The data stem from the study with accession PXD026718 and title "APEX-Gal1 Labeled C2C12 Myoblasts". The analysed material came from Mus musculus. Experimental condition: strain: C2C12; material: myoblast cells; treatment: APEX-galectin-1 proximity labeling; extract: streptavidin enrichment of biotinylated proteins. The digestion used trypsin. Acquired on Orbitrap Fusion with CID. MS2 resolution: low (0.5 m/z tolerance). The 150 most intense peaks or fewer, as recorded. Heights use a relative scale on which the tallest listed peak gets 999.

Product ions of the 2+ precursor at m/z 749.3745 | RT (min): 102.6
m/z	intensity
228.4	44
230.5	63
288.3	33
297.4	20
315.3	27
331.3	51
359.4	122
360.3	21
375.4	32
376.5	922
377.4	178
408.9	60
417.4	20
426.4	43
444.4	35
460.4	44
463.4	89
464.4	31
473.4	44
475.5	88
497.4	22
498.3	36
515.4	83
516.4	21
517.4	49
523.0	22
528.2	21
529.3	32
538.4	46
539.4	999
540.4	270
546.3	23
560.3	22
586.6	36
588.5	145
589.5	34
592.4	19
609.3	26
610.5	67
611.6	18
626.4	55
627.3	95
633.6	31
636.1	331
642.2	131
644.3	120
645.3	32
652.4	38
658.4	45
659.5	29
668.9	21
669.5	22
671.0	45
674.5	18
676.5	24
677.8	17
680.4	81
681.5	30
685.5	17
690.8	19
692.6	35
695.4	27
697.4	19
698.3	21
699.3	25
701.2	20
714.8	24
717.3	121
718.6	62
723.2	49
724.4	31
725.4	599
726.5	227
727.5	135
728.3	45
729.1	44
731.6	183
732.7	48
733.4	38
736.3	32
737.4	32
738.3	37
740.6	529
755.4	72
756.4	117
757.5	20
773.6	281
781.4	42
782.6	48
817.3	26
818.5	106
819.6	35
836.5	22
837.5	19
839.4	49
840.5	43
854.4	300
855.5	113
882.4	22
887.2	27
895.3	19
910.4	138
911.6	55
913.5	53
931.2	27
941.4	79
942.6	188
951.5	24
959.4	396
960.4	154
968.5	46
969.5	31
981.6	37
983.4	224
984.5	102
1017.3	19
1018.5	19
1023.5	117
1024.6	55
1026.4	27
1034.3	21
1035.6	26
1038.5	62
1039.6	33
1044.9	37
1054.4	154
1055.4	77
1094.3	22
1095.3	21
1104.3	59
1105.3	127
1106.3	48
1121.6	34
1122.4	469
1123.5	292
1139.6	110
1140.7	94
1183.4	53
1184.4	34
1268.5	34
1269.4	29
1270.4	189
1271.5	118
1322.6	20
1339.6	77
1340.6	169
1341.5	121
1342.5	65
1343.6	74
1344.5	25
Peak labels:
- 376.5: y1
- 539.4: y2
- 725.4: y3
- 854.4: y4
- 983.4: y5
- 1054.4: y6
- 1270.4: y8
- 636.1: y8++
- 515.4: b5
- 644.3: b6
- 959.4: b8
- 1122.4: b9
- 836.5: y4-H2O
- 755.4: b7-H2O
- 756.4: b7-NH3
- 941.4: b8-H2O
- 1105.3: b9-NH3
- 740.6: prec-H2O++
- 377.4: y1 M+1
- 516.4: b5 M+1
- 540.4: y2 M+1
- 645.3: b6 M+1
- 726.5: y3 M+1
- 757.5: b7-NH3 M+1
- 855.5: y4 M+1
- 960.4: b8 M+1
- 984.5: y5 M+1
- 1055.4: y6 M+1
- 1106.3: b9-NH3 M+1
- 1123.5: b9 M+1
- 1271.5: y8 M+1
Peptide call: NISEAEEWYK[TMT6plex] (high)
Mods: a TMT 6/10/11-plex tag on K10; Molecular formula: C65[13C]4H101N14[15N]O22; Monoisotopic mass: 1496.7350 Da; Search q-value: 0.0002; Species: Mus musculus; Order not fixed by the main ion series: N1-I2, S3-E4